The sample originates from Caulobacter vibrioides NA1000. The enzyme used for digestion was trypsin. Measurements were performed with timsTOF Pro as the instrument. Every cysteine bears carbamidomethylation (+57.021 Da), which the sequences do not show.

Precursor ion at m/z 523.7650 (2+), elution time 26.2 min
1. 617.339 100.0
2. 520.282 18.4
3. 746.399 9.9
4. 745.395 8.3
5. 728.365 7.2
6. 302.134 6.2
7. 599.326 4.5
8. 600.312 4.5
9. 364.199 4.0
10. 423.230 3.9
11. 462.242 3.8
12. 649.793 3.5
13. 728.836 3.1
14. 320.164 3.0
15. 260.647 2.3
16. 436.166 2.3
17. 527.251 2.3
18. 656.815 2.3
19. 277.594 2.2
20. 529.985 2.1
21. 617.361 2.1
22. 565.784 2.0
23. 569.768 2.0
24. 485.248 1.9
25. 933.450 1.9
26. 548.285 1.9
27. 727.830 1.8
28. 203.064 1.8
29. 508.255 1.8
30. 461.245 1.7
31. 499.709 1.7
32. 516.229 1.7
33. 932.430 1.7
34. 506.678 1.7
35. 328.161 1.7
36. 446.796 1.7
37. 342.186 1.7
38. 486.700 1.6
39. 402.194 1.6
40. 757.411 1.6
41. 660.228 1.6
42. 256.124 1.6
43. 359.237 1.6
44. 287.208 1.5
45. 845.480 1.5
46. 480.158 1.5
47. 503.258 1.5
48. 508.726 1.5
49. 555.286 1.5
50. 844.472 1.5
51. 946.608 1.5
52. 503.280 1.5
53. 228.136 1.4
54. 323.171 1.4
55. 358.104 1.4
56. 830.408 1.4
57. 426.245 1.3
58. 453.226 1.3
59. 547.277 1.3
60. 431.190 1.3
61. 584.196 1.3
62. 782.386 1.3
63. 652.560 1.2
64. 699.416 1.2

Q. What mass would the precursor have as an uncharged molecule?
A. Applying (m/z − 1.00728) × 2 yields 1045.515 Da.

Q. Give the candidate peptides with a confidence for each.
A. SDVQPPFTR
Certainty: 0.99
Close rivals: none

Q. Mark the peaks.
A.
423.23,y3+
520.28,y4+
260.65,y4++
617.34,y5+
745.40,y6+
844.47,y7+
203.06,b2+
302.13,b3+
527.25,b5+
503.26,y4-NH3+
599.33,y5-H2O+
600.31,y5-NH3+
728.37,y6-NH3+
364.20,y6-H2O++
228.14,int. VQ
323.17,int. QPP
845.48,y7+ 13C

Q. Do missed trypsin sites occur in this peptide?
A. Count: 0.

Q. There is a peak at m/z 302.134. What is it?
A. m/z 302.134 = b3+; the first 3 residues (SDV), charge 1+.

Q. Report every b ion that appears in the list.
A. b2, b3 and b5.

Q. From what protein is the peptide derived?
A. Outer membrane protein (CCNA_00201, A0A0H3C5D4), residues 126 to 134.